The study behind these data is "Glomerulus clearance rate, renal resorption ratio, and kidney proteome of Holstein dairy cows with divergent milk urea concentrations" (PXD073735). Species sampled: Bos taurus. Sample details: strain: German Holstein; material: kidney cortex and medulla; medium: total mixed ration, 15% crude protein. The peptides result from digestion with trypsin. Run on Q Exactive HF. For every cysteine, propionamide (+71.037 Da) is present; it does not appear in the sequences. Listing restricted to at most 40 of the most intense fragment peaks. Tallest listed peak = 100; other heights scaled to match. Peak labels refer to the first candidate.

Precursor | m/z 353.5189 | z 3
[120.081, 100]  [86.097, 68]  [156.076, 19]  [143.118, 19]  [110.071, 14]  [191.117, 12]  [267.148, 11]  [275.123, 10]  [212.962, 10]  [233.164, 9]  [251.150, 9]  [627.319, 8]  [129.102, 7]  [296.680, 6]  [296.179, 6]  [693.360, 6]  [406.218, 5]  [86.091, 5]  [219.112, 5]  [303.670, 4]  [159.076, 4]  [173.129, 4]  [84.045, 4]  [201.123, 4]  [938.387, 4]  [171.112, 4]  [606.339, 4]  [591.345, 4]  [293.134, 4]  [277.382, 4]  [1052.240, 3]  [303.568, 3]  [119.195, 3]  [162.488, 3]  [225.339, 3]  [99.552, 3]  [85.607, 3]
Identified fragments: y1 +H = 156.08, y2 +H = 293.13, y3 +L = 406.22, y5 +SI = 606.34, y5²⁺ = 303.67, y6 +S = 693.36, y2-H2O = 275.12, a2 = 267.15, AS internal = 159.08, SI-CO internal = 173.13, FA-CO internal = 191.12, SI internal = 201.12, FA internal = 219.11, LH internal = 251.15, Imm-L/I = 86.10, Imm-H = 110.07, Imm-F = 120.08
Ranked matches:
1) FFASSILHH | 80%